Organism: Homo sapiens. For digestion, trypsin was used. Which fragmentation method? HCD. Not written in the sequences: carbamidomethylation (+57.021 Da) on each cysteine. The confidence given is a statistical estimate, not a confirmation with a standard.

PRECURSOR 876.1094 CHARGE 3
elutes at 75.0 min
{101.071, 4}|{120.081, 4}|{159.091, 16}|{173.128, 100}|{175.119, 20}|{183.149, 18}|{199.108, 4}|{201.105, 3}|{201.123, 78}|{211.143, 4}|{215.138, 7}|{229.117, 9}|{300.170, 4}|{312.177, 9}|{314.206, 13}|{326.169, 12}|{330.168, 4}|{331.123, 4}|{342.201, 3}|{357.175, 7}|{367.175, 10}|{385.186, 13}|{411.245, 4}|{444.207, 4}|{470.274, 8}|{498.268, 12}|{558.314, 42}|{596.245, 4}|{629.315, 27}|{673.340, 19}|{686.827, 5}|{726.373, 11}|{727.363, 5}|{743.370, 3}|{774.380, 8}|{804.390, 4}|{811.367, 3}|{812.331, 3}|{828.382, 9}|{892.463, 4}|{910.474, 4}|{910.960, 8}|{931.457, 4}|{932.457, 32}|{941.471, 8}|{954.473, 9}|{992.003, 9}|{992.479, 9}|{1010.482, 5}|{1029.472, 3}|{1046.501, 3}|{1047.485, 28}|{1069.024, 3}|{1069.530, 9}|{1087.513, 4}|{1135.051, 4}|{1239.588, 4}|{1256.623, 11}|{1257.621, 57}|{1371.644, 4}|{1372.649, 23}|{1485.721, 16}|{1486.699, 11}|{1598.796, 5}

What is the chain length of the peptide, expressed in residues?
23 residues in total.

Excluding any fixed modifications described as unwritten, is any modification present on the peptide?
Yes (deamidation on N19).

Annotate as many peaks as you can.
175.119 y1, 312.177 y2, 411.245 y3, 558.314 y4, 673.340 y5, 932.457 y8, 1047.485 y9, 1257.621 y11, 629.315 y11++, 1372.649 y12, 686.827 y12++, 1485.721 y13, 743.370 y13++, 992.003 y17++, 201.123 b2, 314.206 b3, 1029.472 y9-H2O, 173.128 a2, 183.149 internal PI-CO, 199.108 internal PT, 211.143 internal PI, 215.138 internal LT, 229.117 internal ID, 300.170 internal WI, 326.169 internal IDP, 330.168 internal LTD, 331.123 internal TDN, 342.201 internal IID, 367.175 internal PTW-H2O, 385.186 internal PTW, 444.207 internal LTDN, 498.268 internal PTWI, 120.081 Imm-F, 159.091 Imm-W

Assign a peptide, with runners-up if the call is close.
SILTDNPTWIIDPIDGTTN(deam)FVHR (98%)

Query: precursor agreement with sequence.
Calculated m/z 876.1098 implies an error of -0.4 ppm.

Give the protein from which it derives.
Inositol monophosphatase 1 (IMPA1, P29218), residues 79 to 101.

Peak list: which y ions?
y1, y2, y3, y4, y5, y8, y9, y11, y12, y13 and y17.

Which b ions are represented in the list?
b2 and b3.